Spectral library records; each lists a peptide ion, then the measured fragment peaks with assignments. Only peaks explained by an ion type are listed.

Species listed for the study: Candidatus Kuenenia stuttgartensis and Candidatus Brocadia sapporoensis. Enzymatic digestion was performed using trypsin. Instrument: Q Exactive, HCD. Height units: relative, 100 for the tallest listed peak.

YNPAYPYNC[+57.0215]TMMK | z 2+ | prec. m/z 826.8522
129.10;10 (y1-H2O) / 130.09;6 (y1-NH3) / 136.08;94 (imm Y) / 141.10;42 (int(PA-CO))
147.11;9 (y1) / 169.10;100 (int(PA)) / 212.10;15 (int(NP)) / 250.12;7 (a2)
261.09;15 (b2-NH3) / 261.12;7 (y2-NH3) / 275.08;5 (int(NC[+57.0215])) / 278.11;57 (b2)
278.15;8 (y2) / 283.14;11 (int(NPA)) / 332.16;26 (int(PAY)) / 347.17;3 (a3)
358.14;12 (b3-NH3) / 375.17;24 (b3) / 376.13;2 (int(NC[+57.0215]T)) / 393.13;3 (int(C[+57.0215]TM))
409.20;6 (y3) / 418.21;7 (a4) / 429.18;16 (b4-NH3) / 446.21;11 (b4)
510.25;10 (y4) / 522.72;12 (y8++) / 535.20;8 (int(PYNC[+57.0215])) / 538.24;2 (int(YPYN))
592.24;5 (b5-NH3) / 604.25;5 (y9++) / 636.25;5 (int(PYNC[+57.0215]T)) / 670.28;13 (y5)
767.29;9 (y6-NH3) / 784.32;17 (y6) / 947.38;11 (y7) / 1026.42;3 (y8-H2O)
1027.41;4 (y8-NH3) / 1044.43;83 (y8) / 1207.50;20 (y9) / 1278.53;5 (y10)
1375.59;7 (y11)
Confidence: 99%

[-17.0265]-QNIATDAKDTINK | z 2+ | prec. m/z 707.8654
101.07;10 (imm Q) / 129.10;100 (y1-H2O) / 130.09;23 (y1-NH3) / 147.11;38 (y1)
226.08;15 (b2) / 243.15;7 (y2-H2O) / 244.13;23 (y2-NH3) / 261.16;51 (y2)
270.11;8 (int(ATD-H2O)) / 288.12;6 (int(ATD)) / 311.17;80 (a3) / 315.17;6 (int(DAK))
339.17;88 (b3) / 374.24;9 (y3) / 395.23;8 (y7++) / 410.20;29 (b4)
475.29;17 (y4) / 493.24;6 (b5-H2O) / 503.27;11 (y9++) / 511.26;8 (b5)
538.78;7 (y10++) / 590.32;15 (y5) / 608.27;8 (b6-H2O) / 699.36;7 (precursor-NH3++)
718.41;8 (y6) / 789.45;22 (y7) / 904.48;24 (y8) / 940.44;9 (b9)
1005.53;25 (y9) / 1023.47;6 (b10-H2O) / 1041.49;6 (b10) / 1076.56;14 (y10)
Confidence: 99%